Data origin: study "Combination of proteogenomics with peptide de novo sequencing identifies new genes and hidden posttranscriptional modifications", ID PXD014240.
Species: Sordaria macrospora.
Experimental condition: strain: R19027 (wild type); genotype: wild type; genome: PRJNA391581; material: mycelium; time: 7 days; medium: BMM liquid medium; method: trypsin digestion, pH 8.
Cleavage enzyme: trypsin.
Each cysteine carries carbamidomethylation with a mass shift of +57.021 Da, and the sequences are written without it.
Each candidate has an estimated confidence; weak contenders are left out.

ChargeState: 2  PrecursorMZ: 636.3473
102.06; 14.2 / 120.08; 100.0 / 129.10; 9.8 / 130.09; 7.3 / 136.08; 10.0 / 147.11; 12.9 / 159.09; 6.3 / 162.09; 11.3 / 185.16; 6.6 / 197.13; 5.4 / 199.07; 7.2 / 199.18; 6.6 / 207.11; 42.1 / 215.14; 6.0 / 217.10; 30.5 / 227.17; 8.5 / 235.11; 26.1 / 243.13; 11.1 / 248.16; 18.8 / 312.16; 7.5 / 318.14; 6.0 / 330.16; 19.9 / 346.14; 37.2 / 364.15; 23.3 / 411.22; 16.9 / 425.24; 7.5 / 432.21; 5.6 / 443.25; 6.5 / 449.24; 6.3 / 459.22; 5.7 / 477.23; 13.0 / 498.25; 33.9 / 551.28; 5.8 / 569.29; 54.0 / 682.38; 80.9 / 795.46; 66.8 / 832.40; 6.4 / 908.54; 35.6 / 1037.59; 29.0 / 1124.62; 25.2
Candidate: FSELLLASYTK - 99%
Calculated mass: 1270.6809 Da; Bonds covered: 10 of 10; From protein: Cytoplasmic dynein 1 intermediate chain 2 (SMACR_04637, A0A8S9A4H4); Location: 315-325; Organism: Sordaria macrospora; Observed mass: 1270.680 Da; Order taken from the database: none
Explained peaks: 102.06 immonium E; 120.08 immonium F; 129.10 y1-H2O; 130.09 y1-NH3; 136.08 immonium Y; 147.11 y1; 199.18 int. LL-CO; 207.11 a2; 215.14 int. EL-CO; 217.10 b2-H2O; 227.17 int. LL; 235.11 b2; 243.13 int. EL; 248.16 y2; 312.16 int. SEL-H2O; 330.16 int. SEL; 346.14 b3-H2O; 364.15 b3; 411.22 y3; 443.25 int. SELL; 449.24 a4; 459.22 b4-H2O; 477.23 b4; 498.25 y4; 551.28 y5-H2O; 569.29 y5; 682.38 y6; 795.46 y7; 908.54 y8; 1037.59 y9; 1124.62 y10